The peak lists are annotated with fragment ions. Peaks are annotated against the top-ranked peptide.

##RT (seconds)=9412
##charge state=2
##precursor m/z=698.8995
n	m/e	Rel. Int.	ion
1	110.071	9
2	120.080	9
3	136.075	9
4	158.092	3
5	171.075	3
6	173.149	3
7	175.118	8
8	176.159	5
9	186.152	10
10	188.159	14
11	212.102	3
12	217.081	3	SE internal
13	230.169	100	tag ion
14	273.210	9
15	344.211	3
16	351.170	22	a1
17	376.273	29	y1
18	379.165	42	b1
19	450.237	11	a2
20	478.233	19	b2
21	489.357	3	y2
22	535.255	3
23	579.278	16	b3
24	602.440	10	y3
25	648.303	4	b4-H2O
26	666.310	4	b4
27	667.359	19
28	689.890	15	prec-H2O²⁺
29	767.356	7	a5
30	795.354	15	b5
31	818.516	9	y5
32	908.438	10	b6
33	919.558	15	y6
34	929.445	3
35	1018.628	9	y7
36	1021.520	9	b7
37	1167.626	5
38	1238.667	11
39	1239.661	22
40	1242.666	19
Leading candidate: [TMT6plex]-C[Methylthio]VTSELLK[TMT6plex] (0.99)
PTMs: a TMT 6/10/11-plex tag on the N-terminus, methylthio (MMTS) blocking on C1 and a TMT 6/10/11-plex tag on K8
Elemental formula: C55[13C]8H111N11[15N]2O17S2
Precursor error: -1.9 ppm
Intensity explained: 68%
Bond coverage: 7 of 7
Residues the ladder does not order: none

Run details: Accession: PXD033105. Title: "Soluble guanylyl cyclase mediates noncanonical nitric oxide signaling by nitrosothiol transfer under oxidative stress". Organisms in this study: Mus musculus and Rattus norvegicus. The proteins were cleaved with trypsin. Measurements were performed with Q Exactive HF as the instrument.